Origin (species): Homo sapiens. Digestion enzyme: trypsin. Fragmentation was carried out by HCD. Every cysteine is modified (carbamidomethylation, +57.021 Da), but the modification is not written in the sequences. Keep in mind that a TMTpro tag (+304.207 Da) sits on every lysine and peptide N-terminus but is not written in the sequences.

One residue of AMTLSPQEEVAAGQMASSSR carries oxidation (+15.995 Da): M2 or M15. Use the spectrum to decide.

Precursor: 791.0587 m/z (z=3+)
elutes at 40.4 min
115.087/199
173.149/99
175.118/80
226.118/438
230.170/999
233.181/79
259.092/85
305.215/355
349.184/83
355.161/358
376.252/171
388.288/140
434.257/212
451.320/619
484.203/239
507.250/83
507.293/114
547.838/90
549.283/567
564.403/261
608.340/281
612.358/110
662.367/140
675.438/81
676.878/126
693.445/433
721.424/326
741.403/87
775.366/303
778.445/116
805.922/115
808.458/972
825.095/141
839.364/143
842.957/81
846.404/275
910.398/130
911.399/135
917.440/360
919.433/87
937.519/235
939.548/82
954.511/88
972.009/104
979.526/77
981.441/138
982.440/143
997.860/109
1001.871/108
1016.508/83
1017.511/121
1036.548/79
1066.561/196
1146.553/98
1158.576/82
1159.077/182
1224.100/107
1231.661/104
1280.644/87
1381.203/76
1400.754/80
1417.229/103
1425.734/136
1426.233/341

The modification resides on M15; written in full, AMTLSPQEEVAAGQM(ox)ASSSR. With the modification on M15 there is a fit to b3 at 608.340, b4 at 721.424 and b5 at 808.458; with it on M2 there is not.

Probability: 0.99
Marked peaks:
ion	m/z
y1	175.118
whole tag	305.215
y3	349.184
b1	376.252
y5	507.250
b2	507.293
b3	608.340
b4	721.424
y8-CH4SO	775.366
b5	808.458
y8	839.364
y9-CH4SO	846.404
y9	910.398
y9 iso1	911.399
y10-CH4SO	917.440
y10	981.441
y10 iso1	982.440
y11-CH4SO	1016.508